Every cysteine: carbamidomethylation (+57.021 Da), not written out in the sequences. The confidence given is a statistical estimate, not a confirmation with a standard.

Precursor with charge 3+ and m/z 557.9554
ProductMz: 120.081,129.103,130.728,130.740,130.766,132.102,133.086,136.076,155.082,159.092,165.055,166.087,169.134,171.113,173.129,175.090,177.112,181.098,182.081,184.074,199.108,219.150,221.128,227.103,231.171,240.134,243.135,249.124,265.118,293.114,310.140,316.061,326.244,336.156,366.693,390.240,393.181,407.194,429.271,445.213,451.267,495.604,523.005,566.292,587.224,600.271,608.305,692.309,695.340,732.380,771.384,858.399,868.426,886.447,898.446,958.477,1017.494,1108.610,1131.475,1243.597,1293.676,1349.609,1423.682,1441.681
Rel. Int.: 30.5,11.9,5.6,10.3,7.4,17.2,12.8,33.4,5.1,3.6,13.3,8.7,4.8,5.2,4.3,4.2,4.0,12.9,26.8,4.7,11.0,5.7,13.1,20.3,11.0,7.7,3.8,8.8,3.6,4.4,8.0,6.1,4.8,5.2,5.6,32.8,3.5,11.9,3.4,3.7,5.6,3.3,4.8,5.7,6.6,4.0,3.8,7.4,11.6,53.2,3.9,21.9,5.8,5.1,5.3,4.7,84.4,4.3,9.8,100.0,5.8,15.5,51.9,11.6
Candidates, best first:
  GFKRGADPGMPEPTVL, very likely
Modifications: none; Elemental formula: C74H118N20O22S; Explained intensity: 51%; Cleavages seen: 6 of 15; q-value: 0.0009; Protein match: Mitochondrial import receptor subunit TOM7 homolog (TOMM7, Q9P0U1); Protein positions: 35-50; Protein's organism: Homo sapiens; Measured neutral mass: 1670.844 Da; Order not fixed by the main ion series: G1-D7, P8-G9, P11-E12, P13-T14
Matched peaks: 1243.597 b12, 1017.494 b10, 732.380 b7, 1423.682 b14-H2O, 120.081 Imm-F, 227.103 int PE, 132.102 y1, 181.098 int PT-H2O, 1441.681 b14, 231.171 y2, 199.108 int PT, 366.693 b7++, 171.113 int PT-CO, 886.447 b9, 155.082 int PG, 429.271 y4

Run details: The analysed material came from Homo sapiens. Keep in mind that nobody digested this sample with a protease before measuring it. Run on Q Exactive HF.